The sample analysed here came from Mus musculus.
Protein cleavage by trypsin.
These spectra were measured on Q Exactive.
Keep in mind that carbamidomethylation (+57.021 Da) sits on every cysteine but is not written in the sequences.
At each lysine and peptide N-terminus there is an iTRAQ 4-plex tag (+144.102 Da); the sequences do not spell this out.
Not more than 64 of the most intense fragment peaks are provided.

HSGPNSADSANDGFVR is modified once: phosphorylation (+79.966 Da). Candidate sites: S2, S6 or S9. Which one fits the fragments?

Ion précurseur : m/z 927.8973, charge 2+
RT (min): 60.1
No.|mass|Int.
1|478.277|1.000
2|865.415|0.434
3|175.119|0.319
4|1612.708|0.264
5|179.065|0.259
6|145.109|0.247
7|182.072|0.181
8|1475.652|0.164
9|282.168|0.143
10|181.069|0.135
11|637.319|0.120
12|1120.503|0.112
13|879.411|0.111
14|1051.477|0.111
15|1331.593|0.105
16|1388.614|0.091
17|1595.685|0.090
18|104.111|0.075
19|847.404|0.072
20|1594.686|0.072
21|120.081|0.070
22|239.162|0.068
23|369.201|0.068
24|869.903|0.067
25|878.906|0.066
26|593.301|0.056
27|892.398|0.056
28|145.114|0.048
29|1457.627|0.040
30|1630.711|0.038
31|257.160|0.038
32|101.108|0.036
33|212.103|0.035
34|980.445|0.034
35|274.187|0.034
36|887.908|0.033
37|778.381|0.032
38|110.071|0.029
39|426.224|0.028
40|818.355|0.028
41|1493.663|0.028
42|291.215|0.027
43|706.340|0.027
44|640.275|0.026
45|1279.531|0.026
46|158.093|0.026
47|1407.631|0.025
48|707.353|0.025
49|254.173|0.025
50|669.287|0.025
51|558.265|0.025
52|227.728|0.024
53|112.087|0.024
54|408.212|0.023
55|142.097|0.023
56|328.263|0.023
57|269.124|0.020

S6 fits y8 at 865.415, y9 at 980.445 and y10 at 1051.477; the alternative, S9, fails to. A modification at S6 accounts for b2 at 369.201, b3 at 426.224 and b5 at 637.319, whereas one at S2 does not. The site is S6: HSGPNS(ph)ADSANDGFVR.

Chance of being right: 0.99
Fragment ions:
y4: 478.277
y8: 865.415
y1: 175.119
tag ion: 145.109
y15-98: 1475.652
b1: 282.168
b5: 637.319
y11-98: 1120.503
p-98^2 13C: 879.411
y10: 1051.477
y13-98: 1331.593
y14-98: 1388.614
y8-18: 847.404
imm F: 120.081
b2: 369.201
p-98^2: 878.906
y5: 593.301
b8-98: 892.398
y2-17: 257.160
int(PN): 212.103
y9: 980.445
y2: 274.187
y7: 778.381
imm H: 110.071
b3: 426.224
b6-98: 706.340
b12-98^2: 640.275
b12-98: 1279.531
y1-17: 158.093
y6: 707.353
a1: 254.173
imm R-17: 112.087
b3-18: 408.212
int(GPN): 269.124